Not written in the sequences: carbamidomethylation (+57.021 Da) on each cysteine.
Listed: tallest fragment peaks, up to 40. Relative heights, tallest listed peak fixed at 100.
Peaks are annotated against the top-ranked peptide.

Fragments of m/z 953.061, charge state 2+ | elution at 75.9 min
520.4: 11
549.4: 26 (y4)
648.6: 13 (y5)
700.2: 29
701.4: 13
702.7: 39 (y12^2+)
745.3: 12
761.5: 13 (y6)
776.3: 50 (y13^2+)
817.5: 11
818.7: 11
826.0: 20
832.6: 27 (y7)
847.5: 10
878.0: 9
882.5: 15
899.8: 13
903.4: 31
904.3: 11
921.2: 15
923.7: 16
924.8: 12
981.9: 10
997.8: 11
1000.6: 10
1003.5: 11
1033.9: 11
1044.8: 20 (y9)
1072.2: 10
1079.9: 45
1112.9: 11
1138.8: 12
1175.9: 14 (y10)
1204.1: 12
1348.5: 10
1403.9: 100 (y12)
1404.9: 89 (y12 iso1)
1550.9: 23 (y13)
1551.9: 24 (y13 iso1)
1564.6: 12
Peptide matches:
- AAIVFPMMVLALVFVRK 99%
Mods: none; Molecular formula: C92H153N21O18S2; Calculated monoisotopic mass: 1904.1144 Da; Backbone bonds with an ion: 8 of 16; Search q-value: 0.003

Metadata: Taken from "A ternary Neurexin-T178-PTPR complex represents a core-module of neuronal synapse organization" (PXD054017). Organisms in this study: Mus musculus and Rattus norvegicus. Recorded for this sample: material: brain membrane fraction; treatment: affinity purification with anti-TAFA2; method: Orbitrap Elite, CID top10. The digesting enzyme was trypsin. Spectra were acquired by CID fragmentation. Fragments were measured at unit resolution, so match them within 0.5 m/z.